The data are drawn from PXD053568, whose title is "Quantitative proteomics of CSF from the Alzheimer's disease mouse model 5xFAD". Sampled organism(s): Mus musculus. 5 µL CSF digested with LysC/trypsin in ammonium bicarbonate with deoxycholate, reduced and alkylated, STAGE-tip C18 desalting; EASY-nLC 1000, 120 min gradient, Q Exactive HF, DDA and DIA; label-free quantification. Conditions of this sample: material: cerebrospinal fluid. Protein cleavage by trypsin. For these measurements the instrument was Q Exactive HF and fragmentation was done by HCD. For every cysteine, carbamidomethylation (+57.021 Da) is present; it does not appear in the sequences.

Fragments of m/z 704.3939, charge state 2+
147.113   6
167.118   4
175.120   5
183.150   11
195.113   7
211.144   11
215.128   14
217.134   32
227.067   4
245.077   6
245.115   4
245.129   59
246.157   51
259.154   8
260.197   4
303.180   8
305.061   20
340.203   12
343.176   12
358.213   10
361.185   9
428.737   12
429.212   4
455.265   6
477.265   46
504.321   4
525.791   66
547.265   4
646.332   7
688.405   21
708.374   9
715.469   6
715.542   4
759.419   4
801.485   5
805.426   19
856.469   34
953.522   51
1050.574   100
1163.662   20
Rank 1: FPLPPPLVWDAR
Estimated probability: 99%
Molecular formula: C70H102N16O15
Species: Mus musculus
Measured neutral mass: 1406.773 Da
Fragment annotation: 167.118 int PP-28, 175.120 y1, 183.150 int PL-28, 195.113 int PP, 211.144 int PL, 217.134 a2, 245.129 b2, 246.157 y2, 340.203 b3-18, 343.176 y3-18, 358.213 b3, 361.185 y3, 428.737 y7^2, 455.265 b4, 477.265 y8^2, 504.321 int PPPLV, 525.791 y9^2, 547.265 y4, 646.332 y5, 708.374 int PPLVWD, 759.419 y6, 856.469 y7, 953.522 y8, 1050.574 y9, 1163.662 y10